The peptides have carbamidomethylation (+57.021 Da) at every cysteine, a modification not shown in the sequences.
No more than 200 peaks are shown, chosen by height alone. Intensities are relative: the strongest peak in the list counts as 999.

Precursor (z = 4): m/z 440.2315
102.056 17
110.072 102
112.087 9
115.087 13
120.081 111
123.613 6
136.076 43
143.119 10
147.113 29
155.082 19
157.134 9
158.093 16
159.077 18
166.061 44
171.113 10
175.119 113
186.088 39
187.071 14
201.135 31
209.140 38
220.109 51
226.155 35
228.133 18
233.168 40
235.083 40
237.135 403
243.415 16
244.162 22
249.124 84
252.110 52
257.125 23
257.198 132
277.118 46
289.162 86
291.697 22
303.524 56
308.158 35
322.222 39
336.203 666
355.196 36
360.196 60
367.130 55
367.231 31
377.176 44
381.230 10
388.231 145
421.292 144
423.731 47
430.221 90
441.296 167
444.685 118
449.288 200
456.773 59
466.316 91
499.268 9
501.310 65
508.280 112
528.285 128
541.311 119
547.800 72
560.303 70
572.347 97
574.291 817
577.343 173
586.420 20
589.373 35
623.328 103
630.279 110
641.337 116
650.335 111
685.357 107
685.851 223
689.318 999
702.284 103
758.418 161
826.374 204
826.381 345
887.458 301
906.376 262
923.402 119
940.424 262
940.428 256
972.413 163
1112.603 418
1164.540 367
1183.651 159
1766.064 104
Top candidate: VHVIQQINHDGEVNR, probability 0.99
Elemental formula: C74H120N26O24 | Mass error: +0.0 ppm | Source protein: Histone-binding protein RBBP4-like N-terminal domain-containing protein (CHLRE_12g523200v5, A8J5R1) | Position in protein: 116-130 | Taxon: Chlamydomonas reinhardtii | Order taken from the database: V1-H2, Q6-I7, G11-E12
Peaks accounted for:
- 175.119: y1
- 289.162: y2
- 388.231: y3
- 574.291: y5
- 689.318: y6
- 826.381: y7
- 940.424: y8
- 237.135: b2
- 336.203: b3
- 449.288: b4
- 577.343: b5
- 685.851: b12^2
- 158.093: y1-17
- 499.268: y4-18
- 923.402: y8-17
- 1164.540: y10-17
- 209.140: a2
- 421.292: a4
- 159.077: GE-28 internal
- 187.071: GE internal
- 228.133: IN internal
- 252.110: NH internal
- 257.125: QQ internal
- 102.056: Imm-E
- 110.072: Imm-H
- 112.087: Imm-R-17

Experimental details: organism=Chlamydomonas reinhardtii. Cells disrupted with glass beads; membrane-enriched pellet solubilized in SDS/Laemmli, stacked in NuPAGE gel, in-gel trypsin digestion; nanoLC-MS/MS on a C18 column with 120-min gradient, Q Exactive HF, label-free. The peptides result from digestion with trypsin. Instrument for these spectra: Q Exactive HF.